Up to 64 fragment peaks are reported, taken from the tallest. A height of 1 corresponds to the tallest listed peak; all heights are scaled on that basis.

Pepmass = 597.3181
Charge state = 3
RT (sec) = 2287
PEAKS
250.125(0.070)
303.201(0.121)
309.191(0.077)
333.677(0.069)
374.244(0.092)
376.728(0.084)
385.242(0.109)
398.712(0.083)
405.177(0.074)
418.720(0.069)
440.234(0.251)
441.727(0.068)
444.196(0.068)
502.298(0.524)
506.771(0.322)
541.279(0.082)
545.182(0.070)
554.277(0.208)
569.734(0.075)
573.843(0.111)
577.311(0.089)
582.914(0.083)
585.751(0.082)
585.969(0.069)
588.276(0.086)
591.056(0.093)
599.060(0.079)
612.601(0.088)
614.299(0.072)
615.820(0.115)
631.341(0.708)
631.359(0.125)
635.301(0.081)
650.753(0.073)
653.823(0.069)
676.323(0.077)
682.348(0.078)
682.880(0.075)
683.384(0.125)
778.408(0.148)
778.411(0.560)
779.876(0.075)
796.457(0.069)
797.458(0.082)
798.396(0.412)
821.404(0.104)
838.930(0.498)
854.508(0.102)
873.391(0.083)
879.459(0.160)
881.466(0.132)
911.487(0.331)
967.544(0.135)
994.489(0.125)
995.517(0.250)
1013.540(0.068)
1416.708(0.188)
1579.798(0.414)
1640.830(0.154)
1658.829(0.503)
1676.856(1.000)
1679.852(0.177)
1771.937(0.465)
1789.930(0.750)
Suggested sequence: LPTKENLDTFEQAVGK (confidence 99%)
Modifications: none; Formula: C79H128N20O27; Error: +3.7 ppm; Neutral mass: 1788.932 Da
Fragment matches: 303.201 [y3], 333.677 [b6-NH3 2+], 374.244 [y4], 405.177 [internal-FEQ], 440.234 [y8 2+], 502.298 [y5], 506.771 [b9 2+], 631.341 [y6], 683.384 [b6], 778.408 [y7], 796.457 [b7], 838.930 [y15 2+], 879.459 [y8], 911.487 [b8], 994.489 [y9], 995.517 [b9-NH3], 1416.708 [b12], 1579.798 [y14], 1658.829 [y15-H2O], 1676.856 [y15], 1789.930 [precursor]

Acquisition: Sample origin: Caulobacter vibrioides NA1000. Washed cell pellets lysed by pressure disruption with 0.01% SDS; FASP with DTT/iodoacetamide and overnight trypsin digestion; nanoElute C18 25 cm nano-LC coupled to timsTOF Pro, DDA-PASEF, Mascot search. Conditions of this sample: strain: NA1000; material: whole cells. Proteolysis: trypsin. What were the spectra measured on? timsTOF Pro.